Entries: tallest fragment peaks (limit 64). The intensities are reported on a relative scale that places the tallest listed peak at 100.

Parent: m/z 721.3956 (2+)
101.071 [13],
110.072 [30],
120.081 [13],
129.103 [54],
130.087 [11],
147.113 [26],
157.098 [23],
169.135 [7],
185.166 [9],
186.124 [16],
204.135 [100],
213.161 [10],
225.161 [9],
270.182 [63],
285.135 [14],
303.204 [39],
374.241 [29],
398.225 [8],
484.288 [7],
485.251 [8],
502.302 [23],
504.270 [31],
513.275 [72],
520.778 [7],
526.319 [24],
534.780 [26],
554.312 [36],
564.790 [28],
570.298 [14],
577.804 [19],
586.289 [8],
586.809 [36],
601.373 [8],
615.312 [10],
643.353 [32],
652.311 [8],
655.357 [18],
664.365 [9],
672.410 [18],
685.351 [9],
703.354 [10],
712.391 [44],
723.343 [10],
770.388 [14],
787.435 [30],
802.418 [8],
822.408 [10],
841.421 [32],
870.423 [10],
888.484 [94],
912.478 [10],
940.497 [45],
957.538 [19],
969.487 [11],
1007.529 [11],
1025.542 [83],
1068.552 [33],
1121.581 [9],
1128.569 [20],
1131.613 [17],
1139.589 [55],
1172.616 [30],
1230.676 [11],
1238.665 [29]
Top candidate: GVLFHTDAVQAVGK
Confidence: almost certain, 99%
Modified residues: none; Intensity explained: 84%; Source protein: Cysteine desulfurase (nifS, A0A4P6HKH4); Measured neutral mass: 1440.777 Da; Residues whose order the peaks leave open: G1-V2
Fragment ions: {"101.071": "immonium Q", "110.072": "immonium H", "120.081": "immonium F", "129.103": "a2", "130.087": "y1-NH3", "147.113": "y1", "157.098": "b2", "185.166": "int. VL-CO", "186.124": "y2-H2O", "204.135": "y2", "213.161": "int. VL", "270.182": "b3", "285.135": "int. FH", "303.204": "y3", "374.241": "y4", "502.302": "y5", "504.270": "y10-H2O²⁺", "513.275": "y10²⁺", "526.319": "a5", "534.780": "b10²⁺", "554.312": "b5", "570.298": "b11²⁺", "577.804": "y11-H2O²⁺", "586.809": "y11²⁺", "601.373": "y6", "643.353": "y12²⁺", "655.357": "b6", "672.410": "y7", "712.391": "p-H2O²⁺", "770.388": "b7", "787.435": "y8", "841.421": "b8", "888.484": "y9", "940.497": "b9", "1007.529": "y10-H2O", "1025.542": "y10", "1068.552": "b10", "1121.581": "b11-H2O", "1139.589": "b11", "1172.616": "y11", "1238.665": "b12"}

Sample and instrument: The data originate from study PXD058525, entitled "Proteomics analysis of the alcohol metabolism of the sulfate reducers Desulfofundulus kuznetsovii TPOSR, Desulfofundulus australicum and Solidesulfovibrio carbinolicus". Recorded for this sample: material: cells; genotype: wild type; treatment: electron donor: methanol; dose: 20 mM; medium: sulfate basal medium with cobalt and vitamin B12; time: mid-exponential phase. The peptides come from proteins digested with trypsin. Precursors were fragmented using HCD; instrument: Orbitrap Exploris 480.